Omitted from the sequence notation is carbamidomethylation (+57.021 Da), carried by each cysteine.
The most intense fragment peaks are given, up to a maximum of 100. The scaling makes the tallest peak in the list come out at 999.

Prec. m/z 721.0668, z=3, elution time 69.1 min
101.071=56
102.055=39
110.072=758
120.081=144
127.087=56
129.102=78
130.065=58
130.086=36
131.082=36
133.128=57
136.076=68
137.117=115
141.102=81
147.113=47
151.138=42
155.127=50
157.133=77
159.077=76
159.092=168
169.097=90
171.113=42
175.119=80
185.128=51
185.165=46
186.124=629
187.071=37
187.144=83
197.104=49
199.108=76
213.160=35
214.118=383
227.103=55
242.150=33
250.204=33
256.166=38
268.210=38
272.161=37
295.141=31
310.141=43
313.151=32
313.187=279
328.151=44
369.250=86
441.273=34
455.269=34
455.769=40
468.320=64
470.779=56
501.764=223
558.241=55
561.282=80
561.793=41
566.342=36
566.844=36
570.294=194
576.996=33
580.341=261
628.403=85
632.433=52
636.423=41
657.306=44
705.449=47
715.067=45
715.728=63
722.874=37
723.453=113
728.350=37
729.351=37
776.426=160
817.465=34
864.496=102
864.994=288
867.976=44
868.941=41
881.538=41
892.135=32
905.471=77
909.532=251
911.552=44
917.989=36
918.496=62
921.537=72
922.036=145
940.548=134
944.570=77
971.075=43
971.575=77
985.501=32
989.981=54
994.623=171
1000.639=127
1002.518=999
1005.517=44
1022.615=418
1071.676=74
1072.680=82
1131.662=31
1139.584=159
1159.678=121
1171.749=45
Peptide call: GRIPVLSWIHPESQATITR (confidence 99%)
Elemental formula: C97H157N29O27
Cleavages seen: 9 of 18
Protein: Phosphatidylinositol-3,5-bisphosphate 3-phosphatase MTMR2 (MTMR2, Q13614)
Location: 265-283
Observed mass: 2160.179 Da
Residues whose order the peaks leave open: G1-I3, P4-L6, S13-T18
Marked peaks: 101.07 [imm. Q]; 102.06 [imm. E]; 110.07 [imm. H]; 159.09 [imm. W]; 175.12 [y1]; 185.17 [int. VL-CO]; 186.12 [y3-H2O(2+)]; 197.10 [b2-NH3]; 199.11 [int. PE-CO]; 213.16 [int. VL]; 227.10 [int. PE]; 455.27 [b8(2+)]; 501.76 [y9(2+)]; 570.29 [y10(2+)]; 580.34 [b10(2+)]; 636.42 [b6]; 715.07 [precursor-H2O(3+)]; 723.45 [b7]; 776.43 [y7]; 881.54 [a8]; 905.47 [y8]; 909.53 [b8]; 917.99 [y16(2+)]; 918.50 [y16(2+)+i]; 985.50 [y9-NH3]; 994.62 [a9]; 1002.52 [y9]; 1022.62 [b9]; 1139.58 [y10]; 1159.68 [b10]

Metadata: Biological source: Homo sapiens. Experimental condition: extract: whole proteome; method: triplex SILAC (light/medium/heavy), basic reversed-phase fractionation, Q Exactive; silac mix: light DMSO, medium lenalidomide 1 uM, heavy lenalidomide 10 uM; fraction: 06. Cleaved with trypsin. The method of fragmentation was HCD.